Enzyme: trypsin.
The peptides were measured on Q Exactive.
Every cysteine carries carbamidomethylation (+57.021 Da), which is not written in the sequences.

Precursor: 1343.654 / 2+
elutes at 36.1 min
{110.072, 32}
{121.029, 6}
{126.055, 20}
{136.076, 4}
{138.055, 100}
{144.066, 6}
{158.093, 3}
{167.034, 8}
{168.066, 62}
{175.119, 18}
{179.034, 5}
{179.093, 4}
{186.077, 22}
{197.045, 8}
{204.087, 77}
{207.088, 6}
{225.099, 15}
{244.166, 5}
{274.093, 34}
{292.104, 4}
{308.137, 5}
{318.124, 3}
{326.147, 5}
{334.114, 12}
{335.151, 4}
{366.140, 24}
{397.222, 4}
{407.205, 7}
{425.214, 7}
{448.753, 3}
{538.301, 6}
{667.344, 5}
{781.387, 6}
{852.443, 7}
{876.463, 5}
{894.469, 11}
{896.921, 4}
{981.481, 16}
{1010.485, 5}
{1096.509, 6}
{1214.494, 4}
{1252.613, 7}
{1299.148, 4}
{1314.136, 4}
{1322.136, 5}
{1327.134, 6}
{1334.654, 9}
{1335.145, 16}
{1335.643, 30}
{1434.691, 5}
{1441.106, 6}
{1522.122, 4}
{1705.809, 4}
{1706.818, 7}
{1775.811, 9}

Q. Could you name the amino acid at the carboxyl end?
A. Arginine, i.e. R.

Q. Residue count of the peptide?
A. 22 residues in total.

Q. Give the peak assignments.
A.
- 175.119: y(1) +R
- 335.151: y(2) +C
- 852.443: y(6)
- 981.481: y(7) +E
- 1096.509: y(8) +D
- 1252.613: y(9) +R
- 896.921: y(14)++
- 1010.485: y(16)++ +NL
- 225.099: b(2) +HS
- 326.147: b(3) +T
- 425.214: b(4) +V
- 538.301: b(5) +L
- 667.344: b(6) +E
- 781.387: b(7) +N
- 894.469: b(8) +L
- 1434.691: b(13)
- 1705.809: b(15) +RD
- 158.093: y(1)-NH3
- 318.124: y(2)-NH3
- 1775.811: y(14)-NH3
- 207.088: b(2)-H2O
- 308.137: b(3)-H2O
- 407.205: b(4)-H2O
- 876.463: b(8)-H2O
- 397.222: a(4)
- 1334.654: p-H2O++
- 1335.145: p-NH3++
- 110.072: imm. H
- 136.076: imm. Y
- 1335.643: p-NH3++ iso1
- 1706.818: b(15) iso1

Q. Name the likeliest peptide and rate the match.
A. HSTVLENLPQEADRDEYQLLCR 0.99